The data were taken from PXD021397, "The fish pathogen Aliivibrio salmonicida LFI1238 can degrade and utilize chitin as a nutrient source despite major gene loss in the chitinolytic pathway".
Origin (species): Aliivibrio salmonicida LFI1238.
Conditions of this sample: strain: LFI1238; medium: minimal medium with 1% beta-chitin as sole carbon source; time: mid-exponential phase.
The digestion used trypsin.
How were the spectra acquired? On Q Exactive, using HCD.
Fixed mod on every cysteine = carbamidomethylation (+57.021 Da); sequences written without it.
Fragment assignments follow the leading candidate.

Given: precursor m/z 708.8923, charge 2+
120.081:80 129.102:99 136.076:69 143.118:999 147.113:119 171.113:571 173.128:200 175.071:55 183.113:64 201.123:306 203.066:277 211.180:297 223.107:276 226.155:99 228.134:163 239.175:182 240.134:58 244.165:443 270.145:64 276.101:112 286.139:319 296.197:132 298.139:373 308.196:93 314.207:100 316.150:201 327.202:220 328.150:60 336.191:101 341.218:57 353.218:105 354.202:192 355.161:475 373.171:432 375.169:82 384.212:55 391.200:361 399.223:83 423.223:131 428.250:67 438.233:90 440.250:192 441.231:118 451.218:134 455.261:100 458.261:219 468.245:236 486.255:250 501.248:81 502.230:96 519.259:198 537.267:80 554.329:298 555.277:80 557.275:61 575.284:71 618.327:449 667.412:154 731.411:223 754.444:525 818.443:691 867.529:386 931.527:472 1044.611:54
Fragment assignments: 143.12 [a2]; 818.44 [y7]; 171.11 [b2]; 754.44 [y7-CH4SO]; 355.16 [b4-H2O]; 931.53 [y8]; 618.33 [y5]; 244.17 [y2]; 373.17 [b4]; 867.53 [y8-CH4SO]; 298.14 [internal IDS-H2O]; 391.20 [y3]; 286.14 [b3]; 201.12 [internal SL]; 554.33 [y5-CH4SO]; 203.07 [internal DS]; 486.26 [b5]; 468.25 [b5-H2O]; 731.41 [y6]; 327.20 [y3-CH4SO]; 458.26 [a5]; 316.15 [internal IDS]; 173.13 [internal SL-CO]; 519.26 [y4]; 228.13 [internal VQ]; 667.41 [y6-CH4SO]; 296.20 [internal SLL-H2O]; 147.11 [y1]; 276.10 [internal QM(ox)]; 314.21 [internal SLL]; 455.26 [y4-CH4SO]; 129.10 [y1-H2O]; 226.16 [y2-H2O]; 502.23 [y4-NH3]; 375.17 [internal VQM(ox)]; 501.25 [y4-H2O]; 428.25 [internal SIVQ]; 183.11 [internal SL-H2O]; 341.22 [internal IVQ]; 175.07 [internal DS-CO]; 1044.61 [y9]
Assignment: GIDSLLSIVQM(ox)PK (prob. 99%)
Formula: C62H109N15O20S | Matched intensity: 80% | Bonds covered: 11 of 12 | Species: Aliivibrio salmonicida | Observed mass: 1415.770 Da | Residues the ladder does not order: G1-I2